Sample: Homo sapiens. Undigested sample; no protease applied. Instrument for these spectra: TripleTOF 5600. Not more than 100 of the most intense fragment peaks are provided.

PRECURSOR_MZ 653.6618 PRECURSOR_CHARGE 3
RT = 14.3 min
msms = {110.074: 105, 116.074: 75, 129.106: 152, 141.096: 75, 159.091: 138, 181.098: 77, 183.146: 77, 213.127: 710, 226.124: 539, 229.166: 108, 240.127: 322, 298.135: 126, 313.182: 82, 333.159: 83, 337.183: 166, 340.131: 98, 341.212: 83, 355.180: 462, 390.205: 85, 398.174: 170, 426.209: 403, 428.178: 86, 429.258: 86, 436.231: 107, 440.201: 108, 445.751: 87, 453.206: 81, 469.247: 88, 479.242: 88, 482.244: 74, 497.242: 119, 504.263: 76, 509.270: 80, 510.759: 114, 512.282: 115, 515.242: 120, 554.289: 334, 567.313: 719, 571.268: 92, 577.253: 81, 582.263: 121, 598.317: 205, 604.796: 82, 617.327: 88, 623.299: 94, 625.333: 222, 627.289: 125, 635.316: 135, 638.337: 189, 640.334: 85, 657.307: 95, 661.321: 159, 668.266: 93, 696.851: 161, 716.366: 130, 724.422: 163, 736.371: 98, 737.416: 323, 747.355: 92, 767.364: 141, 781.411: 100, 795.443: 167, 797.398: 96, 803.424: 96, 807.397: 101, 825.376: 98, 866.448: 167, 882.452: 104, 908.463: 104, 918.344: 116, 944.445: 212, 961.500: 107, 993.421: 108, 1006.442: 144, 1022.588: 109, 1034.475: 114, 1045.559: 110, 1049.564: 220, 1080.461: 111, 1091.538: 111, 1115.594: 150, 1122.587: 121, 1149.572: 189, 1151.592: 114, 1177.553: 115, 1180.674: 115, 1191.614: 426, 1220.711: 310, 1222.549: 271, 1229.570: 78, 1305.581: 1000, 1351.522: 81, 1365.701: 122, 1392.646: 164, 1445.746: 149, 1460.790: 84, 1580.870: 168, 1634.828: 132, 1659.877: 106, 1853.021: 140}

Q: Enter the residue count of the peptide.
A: 19 residues.

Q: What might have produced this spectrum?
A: {"GDPQEAKPQEAAVAPEKPP": 0.99}

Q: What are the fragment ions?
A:
- 116.07: y1
- 213.13: y2
- 298.14: internal-APE
- 313.18: internal-AAVA
- 341.21: y3
- 398.17: b4
- 554.29: internal-PQEAK
- 567.31: y5
- 617.33: y12^2
- 638.34: y6
- 661.32: b13^2
- 696.85: b14^2
- 736.37: b15-H2O^2
- 737.42: y7
- 781.41: y15^2
- 1080.46: b10
- 1222.55: b12
- 1392.65: b14

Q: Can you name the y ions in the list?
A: y1, y2, y3, y5, y6, y7, y12 and y15.

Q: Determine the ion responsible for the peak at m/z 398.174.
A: m/z 398.174 is due to b4, that is, the first 4 residues (GDPQ), charge 1+.